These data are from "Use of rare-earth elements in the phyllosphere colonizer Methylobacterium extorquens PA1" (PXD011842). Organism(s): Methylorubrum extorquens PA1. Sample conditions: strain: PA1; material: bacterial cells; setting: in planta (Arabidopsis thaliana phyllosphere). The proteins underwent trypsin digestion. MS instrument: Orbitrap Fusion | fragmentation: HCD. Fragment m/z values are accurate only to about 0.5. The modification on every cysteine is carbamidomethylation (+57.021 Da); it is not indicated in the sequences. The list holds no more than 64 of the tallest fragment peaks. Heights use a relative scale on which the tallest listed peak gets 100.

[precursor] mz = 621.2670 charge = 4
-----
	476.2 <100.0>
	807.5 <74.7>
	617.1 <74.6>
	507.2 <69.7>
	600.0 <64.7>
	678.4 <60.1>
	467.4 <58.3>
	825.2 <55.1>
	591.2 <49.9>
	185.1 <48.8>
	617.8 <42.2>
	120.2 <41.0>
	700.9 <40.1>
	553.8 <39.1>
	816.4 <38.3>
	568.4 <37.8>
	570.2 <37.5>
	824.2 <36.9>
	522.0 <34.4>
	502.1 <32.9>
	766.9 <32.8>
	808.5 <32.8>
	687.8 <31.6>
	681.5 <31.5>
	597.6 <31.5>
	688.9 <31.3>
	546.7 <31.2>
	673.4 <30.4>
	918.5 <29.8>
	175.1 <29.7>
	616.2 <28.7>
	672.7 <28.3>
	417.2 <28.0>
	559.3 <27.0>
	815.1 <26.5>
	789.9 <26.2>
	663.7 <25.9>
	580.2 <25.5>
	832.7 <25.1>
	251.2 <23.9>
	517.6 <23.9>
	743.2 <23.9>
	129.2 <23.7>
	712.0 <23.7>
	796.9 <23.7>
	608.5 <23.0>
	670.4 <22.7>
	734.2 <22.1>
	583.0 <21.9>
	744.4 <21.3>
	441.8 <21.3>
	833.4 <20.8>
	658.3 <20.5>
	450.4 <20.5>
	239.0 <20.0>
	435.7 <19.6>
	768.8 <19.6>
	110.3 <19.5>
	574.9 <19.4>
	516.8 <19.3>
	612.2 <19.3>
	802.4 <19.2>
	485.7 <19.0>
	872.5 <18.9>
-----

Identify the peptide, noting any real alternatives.
GDHEELHPQHYGFQESDWDR (confident)

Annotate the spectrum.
[(175.1, "y1"), (476.2, "y3"), (239.0, "y3^2"), (678.4, "y5"), (807.5, "y6"), (568.4, "b5"), (681.5, "b6"), (672.7, "b11^2"), (700.9, "b12^2"), (516.8, "b13^3"), (918.5, "y7-17"), (591.2, "y4 or b10^2"), (617.1, "p-18^4"), (110.3, "imm H"), (120.2, "imm F"), (808.5, "y6 13C")]